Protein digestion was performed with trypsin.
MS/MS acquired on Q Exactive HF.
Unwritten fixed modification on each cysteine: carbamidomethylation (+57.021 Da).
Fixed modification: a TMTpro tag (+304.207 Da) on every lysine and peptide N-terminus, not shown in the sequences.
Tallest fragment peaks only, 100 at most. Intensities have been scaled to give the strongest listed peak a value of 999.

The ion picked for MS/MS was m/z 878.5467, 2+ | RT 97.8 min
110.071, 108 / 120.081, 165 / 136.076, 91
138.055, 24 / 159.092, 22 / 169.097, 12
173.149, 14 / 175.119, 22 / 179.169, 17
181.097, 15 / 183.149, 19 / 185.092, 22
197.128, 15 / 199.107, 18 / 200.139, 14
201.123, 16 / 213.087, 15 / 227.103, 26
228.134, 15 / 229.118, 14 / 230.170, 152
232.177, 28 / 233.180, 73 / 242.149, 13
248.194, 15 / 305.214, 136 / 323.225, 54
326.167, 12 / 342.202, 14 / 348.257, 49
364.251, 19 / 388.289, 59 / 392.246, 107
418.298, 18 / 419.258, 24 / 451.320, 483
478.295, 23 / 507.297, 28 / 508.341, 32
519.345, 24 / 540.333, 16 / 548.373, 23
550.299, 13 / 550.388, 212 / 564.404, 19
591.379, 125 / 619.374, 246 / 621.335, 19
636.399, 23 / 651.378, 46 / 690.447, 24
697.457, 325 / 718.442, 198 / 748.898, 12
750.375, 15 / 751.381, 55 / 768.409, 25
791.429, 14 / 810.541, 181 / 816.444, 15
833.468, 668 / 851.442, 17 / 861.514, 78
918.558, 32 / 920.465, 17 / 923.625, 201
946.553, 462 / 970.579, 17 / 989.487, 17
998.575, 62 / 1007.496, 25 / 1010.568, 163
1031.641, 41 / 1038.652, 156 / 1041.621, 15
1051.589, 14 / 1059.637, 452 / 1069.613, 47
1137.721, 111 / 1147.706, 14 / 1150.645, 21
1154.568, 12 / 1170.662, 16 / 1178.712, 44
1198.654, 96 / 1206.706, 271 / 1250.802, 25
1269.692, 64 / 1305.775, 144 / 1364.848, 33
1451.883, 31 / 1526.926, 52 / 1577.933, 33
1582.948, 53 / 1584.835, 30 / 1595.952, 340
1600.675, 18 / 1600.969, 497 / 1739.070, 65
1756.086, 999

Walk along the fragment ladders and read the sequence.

The precursor, m/z 878.5467 with charge state 2+, has neutral mass 1755.079 Da.

The y series is read from the C-terminus and starts from water plus a proton (19.018):
y1 451.320: +432.302 = K(+304.21)
y2 550.388: +99.068 = V
y3 697.457: +147.069 = F
y4 810.541: +113.084 = L/I
y5 923.625: +113.084 = L/I
y6 1038.652: +115.027 = D
y7 1137.721: +99.069 = V
y8 1250.802: +113.081 = L/I
y9 1364.848: +114.046 = N
Gap between the last y ion and the whole peptide (MH+): 391.24 = S with the terminal +304.21

b ladder (N-terminus first), start = proton (1.007):
b1 392.246: +391.239 = S with the terminal +304.21
b3 619.374: +227.128 = a gap (could be A + R, or L/I + N, or Q + V, in either order)
b4 718.442: +99.068 = V
b5 833.468: +115.026 = D
b6 946.553: +113.085 = L/I
b7 1059.637: +113.084 = L/I
b8 1206.706: +147.069 = F
b9 1305.775: +99.069 = V
The whole peptide (MH+ - H2O) lies 432.30 above the last b ion, matching K(+304.21)

The matched peptide reads SNIVDLLFVK and has a calculated mass of 1755.079 Da. Caveat: nothing in these steps tells L from I.

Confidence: 0.99
Marked peaks:
120.081: Imm-F
200.139: NI-28 internal
201.123: DL-28 internal
228.134: NI internal
229.118: DL internal
305.214: tag ion
342.202: DLL internal
364.251: a1
392.246: b1
451.320: y1
478.295: a2
550.388: y2
591.379: a3
619.374: b3
690.447: a4
697.457: y3
718.442: b4
810.541: y4
816.444: b5-17
833.468: b5
918.558: a6
923.625: y5
946.553: b6
1031.641: a7
1038.652: y6
1041.621: b7-18
1059.637: b7
1137.721: y7
1178.712: a8
1206.706: b8
1250.802: y8
1305.775: b9
1364.848: y9
1756.086: parent